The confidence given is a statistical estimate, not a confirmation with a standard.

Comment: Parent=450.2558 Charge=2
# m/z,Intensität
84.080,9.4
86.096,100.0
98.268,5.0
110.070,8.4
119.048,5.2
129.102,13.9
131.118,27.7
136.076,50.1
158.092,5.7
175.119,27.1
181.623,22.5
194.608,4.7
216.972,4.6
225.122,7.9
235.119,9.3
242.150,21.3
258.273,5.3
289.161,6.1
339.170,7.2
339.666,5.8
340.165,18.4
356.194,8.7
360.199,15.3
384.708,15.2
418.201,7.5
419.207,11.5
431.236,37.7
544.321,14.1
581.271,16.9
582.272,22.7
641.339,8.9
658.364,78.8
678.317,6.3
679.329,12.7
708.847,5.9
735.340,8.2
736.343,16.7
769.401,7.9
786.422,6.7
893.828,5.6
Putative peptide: LQNLAGQR
Confidence in the match: confident, 99%
PTMs: none
Formula: C37H66N14O12
Calculated monoisotopic mass: 898.4985 Da
Error: -1.6 ppm
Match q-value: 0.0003
Marked peaks:
175.119,y1
360.199,y3
431.236,y4
544.321,y5
658.364,y6
786.422,y7
242.150,b2
356.194,b3
158.092,y1-NH3
641.339,y6-NH3
769.401,y7-NH3
225.122,b2-NH3
339.170,b3-NH3
86.096,Imm-L/I

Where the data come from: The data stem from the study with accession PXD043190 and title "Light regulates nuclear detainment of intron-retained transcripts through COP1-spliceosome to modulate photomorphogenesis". Sample organism: Arabidopsis thaliana. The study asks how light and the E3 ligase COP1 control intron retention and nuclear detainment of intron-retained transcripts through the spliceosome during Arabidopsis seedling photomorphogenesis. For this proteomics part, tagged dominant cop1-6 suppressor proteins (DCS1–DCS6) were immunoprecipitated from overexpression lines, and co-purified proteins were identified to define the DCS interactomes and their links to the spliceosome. The sample: genotype: DCS2 overexpression (YFP tag); treatment: immunoprecipitation bait DCS2 (YFP tag). The digestion used trypsin. Acquired on Orbitrap Fusion with HCD.